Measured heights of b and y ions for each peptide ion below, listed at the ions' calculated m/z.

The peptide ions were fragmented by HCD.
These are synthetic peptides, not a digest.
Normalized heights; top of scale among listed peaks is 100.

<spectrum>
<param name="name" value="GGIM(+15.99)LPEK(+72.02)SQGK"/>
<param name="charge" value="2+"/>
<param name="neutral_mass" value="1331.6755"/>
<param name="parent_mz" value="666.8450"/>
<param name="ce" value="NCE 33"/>
<mz>115.0502 147.1128 204.1343 228.1343 332.1928 375.1697 419.2249 423.2218 488.2537 553.2816 619.3409 748.3835 845.4363 958.5204 1105.5558 1129.5558</mz>
<intensity>1 20 9 41 1 26 10 10 5 10 8 5 100 23 34 6</intensity>
<annotation>"b2" "y1" "y2" "b3" "y3" "b4" "y4" "y7(2+)" "b5" "y9(2+)" "y5" "y6" "y7" "y8" "y9" "b10"</annotation>
</spectrum>

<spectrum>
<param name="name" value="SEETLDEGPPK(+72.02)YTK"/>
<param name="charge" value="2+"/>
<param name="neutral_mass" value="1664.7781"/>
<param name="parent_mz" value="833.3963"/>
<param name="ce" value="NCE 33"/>
<mz>147.1128 217.0819 248.1605 346.1245 411.2238 447.1722 560.2562 611.3399 628.2881 675.2832 708.3926 804.3257 805.4454 861.3472 862.4669 991.5095 1106.5364 1219.6205 1255.5688 1320.6682 1449.7108</mz>
<intensity>14 83 18 31 23 25 4 6 2 3 21 2 91 2 100 55 89 30 1 22 6</intensity>
<annotation>"y1" "b2" "y2" "b3" "y3" "b4" "b5" "y4" "b11(2+)" "b6" "y5" "b7" "y6" "b8" "y7" "y8" "y9" "y10" "b11" "y11" "y12"</annotation>
</spectrum>

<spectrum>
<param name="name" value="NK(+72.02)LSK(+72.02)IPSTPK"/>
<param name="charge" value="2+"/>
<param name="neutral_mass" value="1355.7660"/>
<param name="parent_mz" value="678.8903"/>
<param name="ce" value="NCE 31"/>
<mz>147.1128 244.1656 265.1526 315.1663 345.2133 428.2504 432.2453 465.2687 515.2824 529.2980 621.8688 642.3821 715.3985 828.4825 842.4982 925.5353 929.5302 1042.6143</mz>
<intensity>6 31 3 100 6 32 2 1 5 73 2 15 4 2 9 1 47 43</intensity>
<annotation>"y1" "y2" "y5(2+)" "b2" "y3" "b3" "y4" "y8(2+)" "b4" "y5" "y10(2+)" "y6" "b5" "b6" "y7" "b7" "y8" "y9"</annotation>
</spectrum>

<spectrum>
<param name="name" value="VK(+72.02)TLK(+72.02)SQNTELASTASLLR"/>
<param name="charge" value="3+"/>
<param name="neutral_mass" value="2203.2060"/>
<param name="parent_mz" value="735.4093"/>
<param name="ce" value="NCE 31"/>
<mz>175.1190 201.1234 201.1472 288.2030 300.1918 357.7234 401.2395 401.2871 488.3191 514.3235 522.2902 530.8035 559.3562 572.8140 581.3273 637.3353 660.4039 702.3781 714.4396 747.4359 801.4716 818.4730 929.5302 931.5571 1043.5731 1060.5997 1161.6473 1273.6635 1275.6903</mz>
<intensity>78 83 7 24 91 10 49 13 42 29 9 6 27 28 4 4 37 10 36 100 8 99 12 77 5 25 14 5 16</intensity>
<annotation>"y1" "b3(2+)" "y3(2+)" "y2" "b2" "b5(2+)" "b3" "y3" "y4" "b4" "b8(2+)" "y10(2+)" "y5" "b9(2+)" "y11(2+)" "b10(2+)" "y6" "y13(2+)" "b5" "y7" "b6" "y8" "b7" "y9" "b8" "y10" "y11" "b10" "y12"</annotation>
</spectrum>

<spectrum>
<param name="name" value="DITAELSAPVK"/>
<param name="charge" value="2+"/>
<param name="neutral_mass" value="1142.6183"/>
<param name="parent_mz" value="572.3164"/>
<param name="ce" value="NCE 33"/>
<mz>147.1128 229.1183 330.1660 343.2340 401.2031 414.2711 501.3031 614.3872 743.4298 814.4669 915.5146</mz>
<intensity>27 42 100 43 2 9 15 15 23 21 39</intensity>
<annotation>"y1" "b2" "b3" "y3" "b4" "y4" "y5" "y6" "y7" "y8" "y9"</annotation>
</spectrum>

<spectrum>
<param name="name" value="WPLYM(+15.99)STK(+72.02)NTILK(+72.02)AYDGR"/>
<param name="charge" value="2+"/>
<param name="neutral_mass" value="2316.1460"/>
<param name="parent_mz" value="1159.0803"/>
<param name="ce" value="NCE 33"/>
<mz>175.1190 232.1404 284.1393 347.1674 397.2234 510.2307 560.2867 581.2678 707.3221 781.3839 894.4680 960.9722 1007.5520 1066.0406 1108.5997 1209.5609 1222.6426 1422.7587 1523.8064 1610.8384 1757.8738 1920.9371 1970.9932</mz>
<intensity>12 100 26 21 57 27 12 60 5 49 54 2 22 8 32 3 54 37 28 48 11 7 10</intensity>
<annotation>"y1" "y2" "b2" "y3" "b3" "y4" "b4" "y5" "b5" "y6" "y7" "y15(2+)" "y8" "y17(2+)" "y9" "b9" "y10" "y11" "y12" "y13" "y14" "y15" "b15"</annotation>
</spectrum>

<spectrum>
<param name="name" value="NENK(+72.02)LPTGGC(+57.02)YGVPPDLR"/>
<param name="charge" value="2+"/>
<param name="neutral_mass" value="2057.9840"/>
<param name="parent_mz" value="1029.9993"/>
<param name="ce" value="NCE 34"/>
<mz>175.1190 244.0928 288.2030 358.1357 492.2433 558.2518 597.3355 768.3887</mz>
<intensity>100 16 43 9 23 16 36 9</intensity>
<annotation>"y1" "b2" "y2" "b3" "b9(2+)" "b4" "y5" "b6"</annotation>
</spectrum>

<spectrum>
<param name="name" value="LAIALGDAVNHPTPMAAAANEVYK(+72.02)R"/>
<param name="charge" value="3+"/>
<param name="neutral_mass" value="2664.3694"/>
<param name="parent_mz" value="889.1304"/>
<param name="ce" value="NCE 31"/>
<mz>175.1190 185.1284 298.2125 369.2496 375.2350 482.3337 511.7669 538.2984 582.8040 637.3668 696.8506 725.4192 766.4094 795.9009 822.4323 857.9509 864.4303 880.4523 921.4518 950.4909 951.4894 970.9860 1006.5046 1022.5266 1064.0181 1092.5288 1149.0708 1164.6007 1172.6422 1184.5894 1241.1313 1273.6899 1276.6499 1392.6940 1493.7417 1590.7944 1727.8534</mz>
<intensity>42 100 69 85 4 11 2 26 2 27 2 1 8 1 2 4 10 31 13 1 28 3 27 20 8 81 47 16 3 50 14 2 20 21 8 56 1</intensity>
<annotation>"y1" "b2" "b3" "b4" "y2" "b5" "y8(2+)" "y3" "y10(2+)" "y4" "y12(2+)" "b8" "y5" "y14(2+)" "b17(2+)" "b18(2+)" "y15(2+)" "y6" "y16(2+)" "b20(2+)" "y7" "y17(2+)" "y18(2+)" "y8" "y19(2+)" "y20(2+)" "y21(2+)" "y10" "b12" "y22(2+)" "y23(2+)" "b13" "y24(2+)" "y12" "y13" "y14" "y15"</annotation>
</spectrum>

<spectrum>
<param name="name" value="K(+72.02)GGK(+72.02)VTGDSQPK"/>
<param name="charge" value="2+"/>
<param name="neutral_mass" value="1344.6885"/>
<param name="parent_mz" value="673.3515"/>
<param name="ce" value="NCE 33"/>
<mz>147.1128 244.1656 258.1448 315.1663 372.2242 416.2140 459.2562 487.7431 515.2824 573.2935 574.2831 614.3508 631.3046 715.3985 732.3522 772.4199 831.4207 887.4469 974.4789 1031.5367 1088.5582 1102.5375 1145.5797</mz>
<intensity>9 92 46 67 5 2 42 1 61 2 6 19 41 4 100 1 80 6 2 16 38 5 54</intensity>
<annotation>"y1" "y2" "b2" "b3" "y3" "y8(2+)" "y4" "b9(2+)" "b4" "y11(2+)" "y5" "b5" "y6" "b6" "y7" "b7" "y8" "b8" "b9" "y9" "y10" "b10" "y11"</annotation>
</spectrum>

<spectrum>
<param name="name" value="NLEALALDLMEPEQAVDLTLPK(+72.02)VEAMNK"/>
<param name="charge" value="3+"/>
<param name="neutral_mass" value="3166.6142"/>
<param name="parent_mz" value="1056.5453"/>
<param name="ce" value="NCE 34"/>
<mz>147.1128 228.1343 261.1557 357.1768 392.1962 428.2140 463.2333 494.7602 541.2980 551.3022 592.2759 612.3351 691.3444 725.4192 840.4462 891.4604 953.5302 988.5132 1084.5707 1101.5973 1202.6449 1213.6133 1315.7290 1430.7560 1529.8243 1600.8615 1638.8043 1728.9200 1955.0154</mz>
<intensity>4 25 10 19 6 25 14 13 14 2 17 19 14 7 13 5 8 100 5 17 17 5 6 14 5 3 1 1 1</intensity>
<annotation>"y1" "b2" "y2" "b3" "y3" "b4" "y4" "y8(2+)" "b5" "y9(2+)" "y5" "b6" "y6" "b7" "b8" "y7" "b9" "y8" "b10" "y9" "y10" "b11" "y11" "y12" "y13" "y14" "b15" "y15" "y17"</annotation>
</spectrum>

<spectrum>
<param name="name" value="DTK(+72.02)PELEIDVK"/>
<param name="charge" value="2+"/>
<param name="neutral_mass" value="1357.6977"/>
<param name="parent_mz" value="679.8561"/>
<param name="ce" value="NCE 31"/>
<mz>147.1128 217.0819 246.1812 302.1711 361.2082 417.1980 471.7608 474.2922 571.8188 603.3348 716.4189 756.3774 845.4615 885.4200 942.5142 1142.6304</mz>
<intensity>59 15 16 2 11 33 8 16 4 11 5 4 9 1 100 4</intensity>
<annotation>"y1" "b2" "y2" "y5(2+)" "y3" "b3" "y8(2+)" "y4" "y9(2+)" "y5" "y6" "b6" "y7" "b7" "y8" "y9"</annotation>
</spectrum>